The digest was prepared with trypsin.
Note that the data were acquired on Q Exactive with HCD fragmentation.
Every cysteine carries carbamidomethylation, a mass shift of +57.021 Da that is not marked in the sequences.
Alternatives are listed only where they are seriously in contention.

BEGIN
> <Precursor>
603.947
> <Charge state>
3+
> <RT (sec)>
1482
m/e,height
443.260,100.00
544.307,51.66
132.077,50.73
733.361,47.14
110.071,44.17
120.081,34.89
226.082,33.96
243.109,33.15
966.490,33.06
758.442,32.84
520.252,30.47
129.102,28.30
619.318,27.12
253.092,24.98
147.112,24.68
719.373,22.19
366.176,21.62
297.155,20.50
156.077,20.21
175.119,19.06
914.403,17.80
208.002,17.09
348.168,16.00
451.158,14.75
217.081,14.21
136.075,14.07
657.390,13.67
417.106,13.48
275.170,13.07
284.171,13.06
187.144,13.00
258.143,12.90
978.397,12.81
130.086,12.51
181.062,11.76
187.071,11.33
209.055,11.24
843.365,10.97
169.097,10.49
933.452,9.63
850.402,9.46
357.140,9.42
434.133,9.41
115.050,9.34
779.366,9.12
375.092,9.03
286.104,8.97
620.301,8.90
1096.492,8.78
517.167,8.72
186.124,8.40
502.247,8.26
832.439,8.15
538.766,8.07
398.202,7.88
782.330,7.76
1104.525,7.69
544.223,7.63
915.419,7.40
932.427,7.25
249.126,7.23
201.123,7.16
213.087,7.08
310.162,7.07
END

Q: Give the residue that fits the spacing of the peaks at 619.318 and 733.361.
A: Subtraction gives 114.043, which matches the residue mass of asparagine (N) (114.043).

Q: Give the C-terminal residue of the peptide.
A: Residue: lysine (K).

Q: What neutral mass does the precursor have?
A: From (m/z − 1.00728) × 3 we get 1808.819 Da.

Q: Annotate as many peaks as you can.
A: 147.112 is y1 +K | 284.171 is y2 +H | 502.247 is y4 +AM[+15.9949] | 978.397 is y8 | 779.366 is y14++ | 253.092 is b2 +HD | 366.176 is b3 +L | 520.252 is b5 +PG | 619.318 is b6 +V | 310.162 is b6++ | 733.361 is b7 +N | 129.102 is y1-H2O | 130.086 is y1-NH3 | 243.109 is y4-NH3++ | 843.365 is y7-CH4SO | 914.403 is y8-CH4SO | 348.168 is b3-H2O | 110.071 is immonium H

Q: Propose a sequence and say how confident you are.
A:
1. HDLPGVNVAEM[+15.9949]EAM[+15.9949]HK (99%)